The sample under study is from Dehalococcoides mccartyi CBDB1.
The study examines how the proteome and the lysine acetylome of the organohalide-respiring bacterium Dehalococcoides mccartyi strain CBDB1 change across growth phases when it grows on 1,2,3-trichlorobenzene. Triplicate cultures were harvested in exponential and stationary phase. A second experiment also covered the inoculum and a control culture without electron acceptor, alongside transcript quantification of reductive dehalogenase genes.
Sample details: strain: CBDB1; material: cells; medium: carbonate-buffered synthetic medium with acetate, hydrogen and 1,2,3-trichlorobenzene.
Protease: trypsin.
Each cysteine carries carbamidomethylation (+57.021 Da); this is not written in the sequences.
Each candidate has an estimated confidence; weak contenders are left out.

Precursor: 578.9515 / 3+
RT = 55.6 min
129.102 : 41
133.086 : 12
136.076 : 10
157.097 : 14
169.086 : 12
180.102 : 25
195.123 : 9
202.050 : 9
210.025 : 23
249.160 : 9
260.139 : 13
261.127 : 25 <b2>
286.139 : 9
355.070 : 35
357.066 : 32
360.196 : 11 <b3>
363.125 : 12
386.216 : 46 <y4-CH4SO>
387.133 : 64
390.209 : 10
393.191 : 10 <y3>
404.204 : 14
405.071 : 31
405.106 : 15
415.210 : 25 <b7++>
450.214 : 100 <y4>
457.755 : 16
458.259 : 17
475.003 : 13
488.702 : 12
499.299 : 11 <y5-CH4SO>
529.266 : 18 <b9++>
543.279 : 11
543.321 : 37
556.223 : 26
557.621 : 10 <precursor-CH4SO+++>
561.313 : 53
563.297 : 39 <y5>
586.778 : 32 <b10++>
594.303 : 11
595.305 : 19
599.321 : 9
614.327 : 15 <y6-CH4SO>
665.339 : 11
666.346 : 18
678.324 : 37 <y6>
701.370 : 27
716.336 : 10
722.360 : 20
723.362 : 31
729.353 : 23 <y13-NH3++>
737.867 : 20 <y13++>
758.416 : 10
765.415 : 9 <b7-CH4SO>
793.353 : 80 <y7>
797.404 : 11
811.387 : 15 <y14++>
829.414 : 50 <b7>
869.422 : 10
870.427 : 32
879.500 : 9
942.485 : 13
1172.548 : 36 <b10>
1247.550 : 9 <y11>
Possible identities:
- IM(ox)VKPDEIDDLGAM(ox)R: confident, 99%
Precursor mass error: -0.1 ppm
Backbone bonds with an ion: 10 of 14
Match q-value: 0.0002
Source protein: Ribonuclease Y (rny, Q3ZW82)
Organism: Dehalococcoides mccartyi
Order not shown by the fragments: P5-E7, A13-R15
Likely co-fragmented peptide: GVEFGAGFGASR (2+, m/z 577.78): b2 157.097, b3 286.139, y4 390.209, y6 594.303, y7 665.339, y8 722.360, y9 869.422